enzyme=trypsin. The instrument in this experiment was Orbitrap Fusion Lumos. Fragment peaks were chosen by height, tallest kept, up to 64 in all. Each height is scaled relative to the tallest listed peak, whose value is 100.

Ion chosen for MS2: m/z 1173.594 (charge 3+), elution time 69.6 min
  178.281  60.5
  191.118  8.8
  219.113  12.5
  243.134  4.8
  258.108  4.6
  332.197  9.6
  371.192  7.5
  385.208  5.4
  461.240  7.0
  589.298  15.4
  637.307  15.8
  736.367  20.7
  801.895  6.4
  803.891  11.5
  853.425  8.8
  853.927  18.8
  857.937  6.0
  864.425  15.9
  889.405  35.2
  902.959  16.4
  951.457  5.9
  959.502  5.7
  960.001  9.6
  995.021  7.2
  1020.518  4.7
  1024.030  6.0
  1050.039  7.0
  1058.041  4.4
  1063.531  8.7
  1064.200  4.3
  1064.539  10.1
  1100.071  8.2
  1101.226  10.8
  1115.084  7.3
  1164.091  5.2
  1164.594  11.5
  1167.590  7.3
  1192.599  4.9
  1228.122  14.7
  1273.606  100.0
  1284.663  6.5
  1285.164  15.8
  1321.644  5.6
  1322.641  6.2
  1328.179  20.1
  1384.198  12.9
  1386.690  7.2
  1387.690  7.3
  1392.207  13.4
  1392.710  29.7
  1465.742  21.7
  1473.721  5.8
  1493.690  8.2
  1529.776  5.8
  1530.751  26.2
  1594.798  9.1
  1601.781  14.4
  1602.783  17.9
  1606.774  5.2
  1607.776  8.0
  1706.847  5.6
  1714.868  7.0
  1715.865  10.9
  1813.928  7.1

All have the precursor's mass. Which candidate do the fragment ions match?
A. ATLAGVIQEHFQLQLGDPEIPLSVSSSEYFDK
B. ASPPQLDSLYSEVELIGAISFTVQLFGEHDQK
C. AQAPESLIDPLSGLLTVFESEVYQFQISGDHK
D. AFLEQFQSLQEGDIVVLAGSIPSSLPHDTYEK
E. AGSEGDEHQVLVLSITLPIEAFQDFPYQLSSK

Best fit: D

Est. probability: 99%
Fragment ions: 191.118 [a2+] | 219.113 [b2+] | 243.134 [int. LE] | 258.108 [int. EQ] | 332.197 [b3+] | 371.192 [int. LEQ] | 385.208 [int. GDIV] | 461.240 [b4+] | 589.298 [b5+] | 637.307 [y11++] | 736.367 [b6+] | 857.937 [y16++] | 864.425 [b7+] | 889.405 [y7+] | 951.457 [b8+] | 1064.539 [b9+] | 1164.091 [y22++] | 1164.594 [y22++ 13C] | 1167.590 [parent-H2O+++] | 1192.599 [b10+] | 1228.122 [y23++] | 1273.606 [y11+] | 1284.663 [y24++] | 1285.164 [y24++ 13C] | 1321.644 [b11+] | 1322.641 [b11+ 13C] | 1328.179 [y25++] | 1386.690 [y12+] | 1387.690 [y12+ 13C] | 1392.207 [y26++] | 1392.710 [y26++ 13C] | 1465.742 [y27++] | 1473.721 [y13+] | 1493.690 [b13+] | 1529.776 [y28++] | 1530.751 [y14+] | 1601.781 [y15+] | 1602.783 [y15+ 13C] | 1606.774 [b14+] | 1607.776 [b14+ 13C] | 1714.868 [y16+] | 1715.865 [y31-NH3++] | 1813.928 [y17+]